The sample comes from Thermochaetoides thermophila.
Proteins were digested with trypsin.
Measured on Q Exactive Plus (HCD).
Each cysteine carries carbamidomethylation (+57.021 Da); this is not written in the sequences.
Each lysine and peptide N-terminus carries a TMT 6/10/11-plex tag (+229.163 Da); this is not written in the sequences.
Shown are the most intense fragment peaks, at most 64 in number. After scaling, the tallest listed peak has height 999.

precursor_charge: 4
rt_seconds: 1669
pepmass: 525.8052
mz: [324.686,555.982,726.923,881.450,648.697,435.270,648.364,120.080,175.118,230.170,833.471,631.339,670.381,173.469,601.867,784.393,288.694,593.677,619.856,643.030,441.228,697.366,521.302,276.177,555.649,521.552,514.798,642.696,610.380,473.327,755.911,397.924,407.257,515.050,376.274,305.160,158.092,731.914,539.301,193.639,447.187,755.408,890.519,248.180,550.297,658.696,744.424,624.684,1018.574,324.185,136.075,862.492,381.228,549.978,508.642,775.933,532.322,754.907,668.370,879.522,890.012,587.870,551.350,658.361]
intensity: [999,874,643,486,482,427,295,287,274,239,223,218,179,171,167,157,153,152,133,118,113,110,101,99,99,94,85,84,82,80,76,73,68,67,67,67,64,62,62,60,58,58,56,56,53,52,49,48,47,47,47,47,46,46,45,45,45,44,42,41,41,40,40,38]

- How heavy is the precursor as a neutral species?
  Computed: 2099.192 Da. Method: (m/z − 1.00728) × 4.

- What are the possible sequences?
  * RFDLTKPSFDLFR [99%]

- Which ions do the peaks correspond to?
  120.080 → F immonium
158.092 → y1-NH3
175.118 → y1
193.639 → b1 2+
230.170 → intact tag
305.160 → y2-NH3
324.686 → b3 2+
381.228 → b4 2+
407.257 → b6 3+
435.270 → y3
441.228 → y7 2+
447.187 → PSFD internal
521.302 → precursor-H2O 4+
521.552 → precursor-NH3 4+
550.297 → y4
555.982 → b10 3+
593.677 → b11 3+
601.867 → b6-NH3 2+
610.380 → b6 2+
619.856 → y8 2+
631.339 → b3-NH3
642.696 → b12 3+
643.030 → b12 3+ isotope
648.364 → b3
670.381 → y9 2+
697.366 → y5
726.923 → y10 2+
744.424 → b4-NH3
784.393 → y6
833.471 → b10 2+
862.492 → b5
881.450 → y7
890.012 → b11 2+
890.519 → b11 2+ isotope

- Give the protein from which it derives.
  P68 RBP/TagC-like beta-propeller domain-containing protein (CTHT_0065190, G0SG64, Chaetomium thermophilum), residues 27 to 39.